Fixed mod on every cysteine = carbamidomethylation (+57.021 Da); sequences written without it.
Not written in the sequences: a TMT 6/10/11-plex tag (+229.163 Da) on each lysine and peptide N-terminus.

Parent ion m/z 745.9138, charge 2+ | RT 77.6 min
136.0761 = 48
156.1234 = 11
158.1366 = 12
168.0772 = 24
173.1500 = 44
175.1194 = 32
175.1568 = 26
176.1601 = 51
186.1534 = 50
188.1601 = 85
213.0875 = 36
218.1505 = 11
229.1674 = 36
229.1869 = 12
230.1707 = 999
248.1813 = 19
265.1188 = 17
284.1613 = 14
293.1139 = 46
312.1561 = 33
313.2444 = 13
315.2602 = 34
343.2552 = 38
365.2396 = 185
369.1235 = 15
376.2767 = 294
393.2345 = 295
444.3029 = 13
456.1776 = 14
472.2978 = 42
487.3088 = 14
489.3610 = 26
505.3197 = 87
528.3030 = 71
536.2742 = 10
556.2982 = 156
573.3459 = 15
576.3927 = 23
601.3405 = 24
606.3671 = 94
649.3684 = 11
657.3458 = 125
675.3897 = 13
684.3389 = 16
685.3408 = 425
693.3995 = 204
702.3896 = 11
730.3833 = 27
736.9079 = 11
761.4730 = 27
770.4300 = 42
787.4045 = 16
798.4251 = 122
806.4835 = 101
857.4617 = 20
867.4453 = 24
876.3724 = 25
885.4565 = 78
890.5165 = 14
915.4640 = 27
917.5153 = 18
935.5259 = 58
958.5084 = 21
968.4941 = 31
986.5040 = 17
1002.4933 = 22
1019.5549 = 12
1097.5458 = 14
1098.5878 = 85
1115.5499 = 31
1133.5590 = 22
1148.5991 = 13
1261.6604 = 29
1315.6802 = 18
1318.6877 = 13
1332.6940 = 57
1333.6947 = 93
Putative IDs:
1) YYEISTEK [99%]
Calculated mass: 1489.8070 Da | Precursor mass error: +4.0 ppm | Bond coverage: 7 of 7 | Organism: Mus musculus | Precursor neutral mass: 1489.813 Da
Explained peaks:
136.0761: immonium Y
230.1707: tag ion
265.1188: internal-YE-CO
293.1139: internal-YE
365.2396: a1
376.2767: y1
393.2345: b1
487.3088: y2-H2O
505.3197: y2
528.3030: a2
556.2982: b2
606.3671: y3
657.3458: a3
675.3897: y4-H2O
685.3408: b3
693.3995: y4
736.9079: p-H2O++
770.4300: a4
798.4251: b4
806.4835: y5
857.4617: a5
867.4453: b5-H2O
885.4565: b5
917.5153: y6-H2O
935.5259: y6
958.5084: a6
968.4941: b6-H2O
986.5040: b6
1097.5458: b7-H2O
1098.5878: y7
1115.5499: b7

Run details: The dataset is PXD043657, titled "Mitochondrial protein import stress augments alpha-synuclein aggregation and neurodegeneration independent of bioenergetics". Sample species: Mus musculus. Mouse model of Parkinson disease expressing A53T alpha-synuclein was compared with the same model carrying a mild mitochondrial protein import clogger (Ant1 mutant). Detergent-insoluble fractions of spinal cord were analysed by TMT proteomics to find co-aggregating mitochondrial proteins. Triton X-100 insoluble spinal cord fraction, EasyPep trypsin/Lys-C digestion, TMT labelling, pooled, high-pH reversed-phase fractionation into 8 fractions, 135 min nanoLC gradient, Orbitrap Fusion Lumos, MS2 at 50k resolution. Recorded for this sample: material: spinal cord, Triton X-100 insoluble fraction; extract: 0.5% Triton X-100 insoluble fraction. Digestion was done with trypsin. The peptides were measured on Orbitrap Fusion Lumos.